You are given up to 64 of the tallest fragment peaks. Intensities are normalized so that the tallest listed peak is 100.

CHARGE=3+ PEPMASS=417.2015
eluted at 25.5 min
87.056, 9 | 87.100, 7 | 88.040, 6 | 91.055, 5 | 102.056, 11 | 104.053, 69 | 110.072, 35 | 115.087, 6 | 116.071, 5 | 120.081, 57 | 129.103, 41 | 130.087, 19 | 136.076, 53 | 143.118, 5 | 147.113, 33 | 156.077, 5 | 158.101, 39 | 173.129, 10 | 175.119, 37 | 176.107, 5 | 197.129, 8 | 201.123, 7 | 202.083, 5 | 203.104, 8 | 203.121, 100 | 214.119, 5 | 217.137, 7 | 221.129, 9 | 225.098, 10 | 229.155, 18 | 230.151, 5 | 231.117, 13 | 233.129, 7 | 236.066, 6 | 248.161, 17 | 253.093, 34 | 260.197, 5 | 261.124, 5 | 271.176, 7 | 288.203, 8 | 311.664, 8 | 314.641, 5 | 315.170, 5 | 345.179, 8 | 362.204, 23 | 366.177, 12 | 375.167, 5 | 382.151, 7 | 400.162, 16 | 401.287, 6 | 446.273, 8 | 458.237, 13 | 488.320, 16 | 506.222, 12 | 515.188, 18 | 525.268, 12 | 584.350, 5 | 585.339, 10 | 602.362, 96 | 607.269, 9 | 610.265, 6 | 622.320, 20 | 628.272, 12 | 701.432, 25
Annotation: y1 +K = 147.11; y2 +T = 248.16; y3 +N = 362.20; y4 +Y = 525.27; y5 +P = 622.32; y5 2+ = 311.66; b3 +LDH = 366.18; b5 +FD = 628.27; b5 2+ = 314.64; y1-H2O = 129.10; y1-NH3 = 130.09; y2-H2O = 230.15; y2-NH3 2+ = 116.07; y3-NH3 = 345.18; b5-H2O = 610.27; a2 = 201.12; internal PYN = 375.17; internal DHF = 400.16; internal DHFD = 515.19; immonium N = 87.06; immonium D = 88.04; immonium H = 110.07; immonium F = 120.08; immonium Y = 136.08
Match: LDHFDPYNTK
Reliability: confident
Modifications: none
Monoisotopic mass: 1248.5775 Da
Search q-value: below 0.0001

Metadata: Digestion protease: trypsin. Fragmentation | HCD.